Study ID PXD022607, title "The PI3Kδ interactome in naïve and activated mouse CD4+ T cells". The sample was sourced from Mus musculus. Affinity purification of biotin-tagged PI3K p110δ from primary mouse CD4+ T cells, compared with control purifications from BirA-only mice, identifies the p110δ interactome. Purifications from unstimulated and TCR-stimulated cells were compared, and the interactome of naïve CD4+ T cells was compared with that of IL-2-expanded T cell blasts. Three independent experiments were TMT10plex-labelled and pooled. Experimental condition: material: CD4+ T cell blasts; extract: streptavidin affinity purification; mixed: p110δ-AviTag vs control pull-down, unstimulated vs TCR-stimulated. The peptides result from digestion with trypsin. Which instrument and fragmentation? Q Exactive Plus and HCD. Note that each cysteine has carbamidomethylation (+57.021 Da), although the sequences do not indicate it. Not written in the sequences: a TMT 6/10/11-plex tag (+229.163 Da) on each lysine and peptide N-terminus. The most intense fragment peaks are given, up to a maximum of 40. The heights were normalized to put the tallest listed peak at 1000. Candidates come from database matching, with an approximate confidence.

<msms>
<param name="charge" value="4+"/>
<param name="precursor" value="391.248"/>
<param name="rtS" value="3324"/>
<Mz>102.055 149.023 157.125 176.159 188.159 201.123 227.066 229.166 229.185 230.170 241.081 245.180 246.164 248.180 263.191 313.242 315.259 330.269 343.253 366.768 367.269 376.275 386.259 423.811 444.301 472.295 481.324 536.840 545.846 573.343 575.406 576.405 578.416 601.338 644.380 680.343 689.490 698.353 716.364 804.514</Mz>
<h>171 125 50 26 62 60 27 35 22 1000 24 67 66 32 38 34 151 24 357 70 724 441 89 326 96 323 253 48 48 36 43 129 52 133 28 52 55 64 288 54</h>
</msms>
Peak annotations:
376.28	y1
367.27	y2(2+)
245.18	y2(3+)
423.81	y3(2+)
481.32	y4(2+)
545.85	y5(2+)
343.25	b1
472.30	b2
601.34	b3
716.36	b4
536.84	y5-H2O(2+)
698.35	b4-H2O
315.26	a1
444.30	a2
573.34	a3
102.06	Imm-E
230.17	cleaved tag
Best match: LEEDLKK
Confidence: 0.85
Close rivals: IEEDLKK (0.15)
I/L variants: identical fragment masses.
PTMs: only the fixed ones
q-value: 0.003
Precursor neutral mass: 1560.963 Da
Residues the ladder does not order: none